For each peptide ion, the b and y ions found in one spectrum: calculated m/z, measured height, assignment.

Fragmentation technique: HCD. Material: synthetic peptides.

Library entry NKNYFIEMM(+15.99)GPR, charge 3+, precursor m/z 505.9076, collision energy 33
165.100,46.0 [y3++]  175.119,21.8 [y1]  238.618,4.6 [y4++]  243.145,19.5 [b2]  272.172,12.6 [y2]
304.138,12.6 [y5++]  329.193,78.2 [y3]  334.164,3.4 [b5++]  357.188,11.5 [b3]  368.659,1.1 [y6++]
455.227,5.7 [b7++]  476.229,57.5 [y4]  520.251,62.1 [b4]  607.269,74.7 [y5]  667.320,82.8 [b5]
736.312,100.0 [y6]  780.404,14.9 [b6]  849.396,25.3 [y7]  909.446,10.3 [b7]  1040.487,1.1 [b8]

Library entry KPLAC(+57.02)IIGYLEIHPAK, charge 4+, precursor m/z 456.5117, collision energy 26
147.113,5.0 [y1]  218.150,3.0 [y2]  226.155,3.0 [b2]  285.657,11.0 [b5++]  315.203,38.0 [y3]
324.183,2.0 [y8+++]  339.239,4.0 [b3]  342.199,5.0 [b6++]  347.698,2.0 [y6++]  380.885,7.0 [y10+++]
404.240,26.0 [y7++]  410.276,11.0 [b4]  452.262,15.0 [y4]  485.771,13.0 [y8++]  514.282,72.0 [y9++]
565.346,23.0 [y5]  570.307,80.0 [b5]  570.824,23.0 [y10++]  683.391,100.0 [b6]  686.389,2.0 [b12++]
694.388,46.0 [y6]  796.475,3.0 [b7]  807.472,40.0 [y7]  970.536,3.0 [y8]  1027.557,10.0 [y9]

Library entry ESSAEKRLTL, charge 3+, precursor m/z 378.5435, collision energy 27
132.102,13.0 [y1]  217.082,1.0 [b2]  233.150,6.0 [y2]  315.719,7.0 [y5++]  380.240,17.0 [y6++]
415.758,49.0 [y7++]  459.274,100.0 [y8++]  501.764,2.0 [b9++]  502.335,4.0 [y4]  502.790,43.0 [y9++]
630.430,9.0 [y5]  759.472,8.0 [y6]  830.509,2.0 [y7]

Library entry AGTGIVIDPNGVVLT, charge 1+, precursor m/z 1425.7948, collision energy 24
400.219,3.0 [b5]  499.287,8.0 [b6]  612.372,9.0 [b7]  699.404,100.0 [y7]  727.398,22.0 [b8]
814.430,36.0 [y8]  927.515,13.0 [y9]  938.494,8.0 [b10]  995.516,5.0 [b11]  1026.583,7.0 [y10]
1094.584,43.0 [b12]  1193.652,46.0 [b13]  1196.688,3.0 [y12]  1297.736,2.0 [y13]  1306.737,44.0 [b14]

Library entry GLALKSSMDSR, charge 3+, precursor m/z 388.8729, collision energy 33
171.113,26.0 [b2]  175.119,12.0 [y1]  242.150,4.0 [b3]  262.151,96.0 [y2]  377.178,13.0 [y3]
405.692,23.0 [y7++]  462.234,3.0 [y8++]  497.753,7.0 [y9++]  508.218,6.0 [y4]  595.250,24.0 [y5]
682.282,100.0 [y6]  810.377,28.0 [y7]

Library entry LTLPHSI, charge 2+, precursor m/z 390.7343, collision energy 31
110.071,24.0 [imm(H)]  132.102,7.0 [y1]  215.139,25.0 [b2]  219.134,5.0 [y2]  356.193,60.0 [y3]
453.246,100.0 [y4]  566.330,18.0 [y5]  649.367,5.0 [b6]  667.377,17.0 [y6]

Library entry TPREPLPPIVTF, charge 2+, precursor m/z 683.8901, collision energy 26
166.086,10.0 [y1]  267.134,82.0 [y2]  355.209,1.0 [b3]  366.202,13.0 [y3]  396.224,20.0 [b7++]
444.751,48.0 [b8++]  484.251,3.0 [b4]  501.293,81.0 [b9++]  550.827,100.0 [b10++]  576.339,6.0 [y5]
601.351,62.0 [b11++]  673.392,43.0 [y6]  694.388,74.0 [b6]  791.441,7.0 [b7]  1001.578,45.0 [b9]
1100.646,49.0 [b10]  1201.694,1.0 [b11]